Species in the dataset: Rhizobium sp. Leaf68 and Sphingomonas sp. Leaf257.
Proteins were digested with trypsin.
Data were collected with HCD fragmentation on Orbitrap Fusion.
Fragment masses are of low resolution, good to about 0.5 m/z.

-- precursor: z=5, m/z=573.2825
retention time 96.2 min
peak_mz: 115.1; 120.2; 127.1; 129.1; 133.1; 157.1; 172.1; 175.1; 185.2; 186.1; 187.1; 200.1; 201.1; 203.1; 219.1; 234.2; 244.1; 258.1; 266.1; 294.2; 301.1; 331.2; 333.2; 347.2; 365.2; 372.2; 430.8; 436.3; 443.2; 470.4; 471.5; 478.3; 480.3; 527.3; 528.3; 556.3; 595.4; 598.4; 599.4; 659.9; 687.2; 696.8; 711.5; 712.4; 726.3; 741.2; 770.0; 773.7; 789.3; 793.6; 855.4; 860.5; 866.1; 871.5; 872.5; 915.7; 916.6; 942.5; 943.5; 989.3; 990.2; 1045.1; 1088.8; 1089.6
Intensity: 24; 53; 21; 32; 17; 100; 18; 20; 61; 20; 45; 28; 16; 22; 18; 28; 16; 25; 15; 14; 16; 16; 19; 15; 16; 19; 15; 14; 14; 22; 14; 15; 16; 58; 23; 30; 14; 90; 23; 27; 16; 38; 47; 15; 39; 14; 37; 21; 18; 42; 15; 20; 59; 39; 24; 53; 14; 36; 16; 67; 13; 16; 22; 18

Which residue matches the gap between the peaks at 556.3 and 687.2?
A gap of 130.9 fits methionine (M), residue mass 131.0.

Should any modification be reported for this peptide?
Yes, record carbamidomethylation on C21.

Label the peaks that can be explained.
157.1 is a2+, 598.4 is y6+, 989.3 is y18++, 185.2 is b2+, 866.1 is y16++, 527.3 is y5+, 120.2 is imm F, 915.7 is y17++, 711.5 is y7+, 793.6 is y22+++, 726.3 is y20+++, 871.5 is y8+, 770.0 is y21+++, 942.5 is y9+, 129.1 is y1-H2O+, 556.3 is b7+, 234.2 is y2+, 872.5 is y8+ M+1, 599.4 is y6+ M+1, 1088.8 is y20++, 470.4 is y4+, 333.2 is y3+, 1089.6 is y10+, 943.5 is y9+ M+1, 687.2 is b8+, 712.4 is y7+ M+1, 436.3 is y8++

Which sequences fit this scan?
IAGGGEAMAQFVGKGHDFFAC[Carbamidomethyl]LAGHVSK [0.99]

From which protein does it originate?
Pyridoxamine 5'-phosphate oxidase family protein (N4G62_15160, A0ABU5LTW1, Sphingomonas sanguinis), residues 58 to 85.

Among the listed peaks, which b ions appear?
b2, b7 and b8.

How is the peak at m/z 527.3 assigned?
Peak at m/z 527.3, assigned y5+: the last 5 residues (GHVSK), charge 1+.